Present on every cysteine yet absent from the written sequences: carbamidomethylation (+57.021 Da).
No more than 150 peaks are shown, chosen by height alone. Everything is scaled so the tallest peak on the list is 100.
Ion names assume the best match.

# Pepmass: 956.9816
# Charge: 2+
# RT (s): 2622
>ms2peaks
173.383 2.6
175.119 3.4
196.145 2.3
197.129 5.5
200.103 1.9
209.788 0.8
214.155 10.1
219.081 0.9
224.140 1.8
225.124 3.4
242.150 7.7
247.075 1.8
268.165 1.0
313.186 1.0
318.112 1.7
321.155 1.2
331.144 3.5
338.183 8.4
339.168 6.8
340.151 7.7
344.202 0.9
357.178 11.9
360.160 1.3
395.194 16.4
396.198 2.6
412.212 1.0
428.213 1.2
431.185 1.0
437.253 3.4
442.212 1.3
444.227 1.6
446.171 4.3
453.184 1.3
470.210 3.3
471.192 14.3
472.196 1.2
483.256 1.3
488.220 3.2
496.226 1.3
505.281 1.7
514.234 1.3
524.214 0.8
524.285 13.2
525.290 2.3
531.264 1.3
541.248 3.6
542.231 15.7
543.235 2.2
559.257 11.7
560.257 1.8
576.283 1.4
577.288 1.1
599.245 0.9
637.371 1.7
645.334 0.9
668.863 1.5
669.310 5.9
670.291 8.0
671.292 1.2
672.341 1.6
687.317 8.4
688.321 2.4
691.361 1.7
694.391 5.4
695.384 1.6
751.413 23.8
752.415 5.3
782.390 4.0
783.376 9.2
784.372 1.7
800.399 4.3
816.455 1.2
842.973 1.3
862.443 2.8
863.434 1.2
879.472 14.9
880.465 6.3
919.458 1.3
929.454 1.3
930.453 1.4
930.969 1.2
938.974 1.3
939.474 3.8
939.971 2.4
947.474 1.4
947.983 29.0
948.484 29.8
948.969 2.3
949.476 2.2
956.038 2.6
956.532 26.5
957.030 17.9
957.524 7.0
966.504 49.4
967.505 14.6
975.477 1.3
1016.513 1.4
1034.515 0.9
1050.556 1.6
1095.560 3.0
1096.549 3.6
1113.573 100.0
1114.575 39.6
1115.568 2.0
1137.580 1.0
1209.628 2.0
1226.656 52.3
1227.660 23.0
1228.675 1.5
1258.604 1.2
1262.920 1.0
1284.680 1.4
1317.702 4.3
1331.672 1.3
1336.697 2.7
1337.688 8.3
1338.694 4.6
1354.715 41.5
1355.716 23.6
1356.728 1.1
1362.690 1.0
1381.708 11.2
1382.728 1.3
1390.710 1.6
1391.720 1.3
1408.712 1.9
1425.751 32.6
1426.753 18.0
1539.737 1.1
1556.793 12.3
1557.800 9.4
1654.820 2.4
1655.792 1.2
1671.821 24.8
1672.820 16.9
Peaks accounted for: 175.119 = y1+ +R, 338.183 = y2+ +Y, 437.253 = y3+ +V, 524.285 = y4+ +S, 637.371 = y5+ +I, 694.391 = y6+ +G, 751.413 = y7+ +G, 879.472 = y8+ +Q, 966.504 = y9+ +S, 1113.573 = y10+ +F, 1226.656 = y11+ +I, 1354.715 = y12+ +Q, 1425.751 = y13+ +A, 1556.793 = y14+ +M, 1671.821 = y15+ +D, 242.150 = b2+ +QL, 357.178 = b3+ +D, 488.220 = b4+ +M, 559.257 = b5+ +A, 687.317 = b6+ +Q, 800.399 = b7+ +I, 947.474 = b8+ +F, 321.155 = y2-NH3+, 862.443 = y8-NH3+, 1095.560 = y10-H2O+, 1096.549 = y10-NH3+, 1209.628 = y11-NH3+, 1336.697 = y12-H2O+, 1337.688 = y12-NH3+, 224.140 = b2-H2O+, 225.124 = b2-NH3+, 339.168 = b3-H2O+, 340.151 = b3-NH3+, 470.210 = b4-H2O+, 471.192 = b4-NH3+, 541.248 = b5-H2O+, 542.231 = b5-NH3+, 669.310 = b6-H2O+, 670.291 = b6-NH3+, 782.390 = b7-H2O+, 783.376 = b7-NH3+, 929.454 = b8-H2O+, 1258.604 = b12-H2O+, 214.155 = a2+, 531.264 = a5+, 947.983 = precursor-H2O++, 200.103 = internal AQ, 219.081 = internal DM-CO, 247.075 = internal DM, 313.186 = internal AQI, 318.112 = internal DMA, 331.144 = internal MAQ, 360.160 = internal LDM, 444.227 = internal MAQI, 446.171 = internal DMAQ, 472.196 = b4-NH3+ 13C, 525.290 = y4+ 13C, 543.235 = b5-NH3+ 13C, 560.257 = b5+ 13C, 671.292 = b6-NH3+ 13C, 688.321 = b6+ 13C, 752.415 = y7+ 13C, 784.372 = b7-NH3+ 13C, 930.453 = b8-H2O+ 13C, 948.484 = precursor-H2O++ 13C, 967.505 = y9+ 13C, 1114.575 = y10+ 13C, 1227.660 = y11+ 13C, 1338.694 = y12-NH3+ 13C, 1355.716 = y12+ 13C, 1356.728 = y12+ 13C2, 1426.753 = y13+ 13C, 1557.800 = y14+ 13C, 1672.820 = y15+ 13C
Rank 1: QLDMAQIFSQGGISVYR, confident
Precursor error: -1.4 ppm
Cleavages seen: 15 of 16
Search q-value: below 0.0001

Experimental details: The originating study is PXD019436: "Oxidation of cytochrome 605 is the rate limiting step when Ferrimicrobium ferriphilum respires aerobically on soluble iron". The sample comes from Ferrimicrobium acidiphilum DSM 19497. The sample: strain: DSM 19497; material: cells. Digestion of the proteins employed trypsin. How were the spectra acquired? On Orbitrap Fusion, using HCD.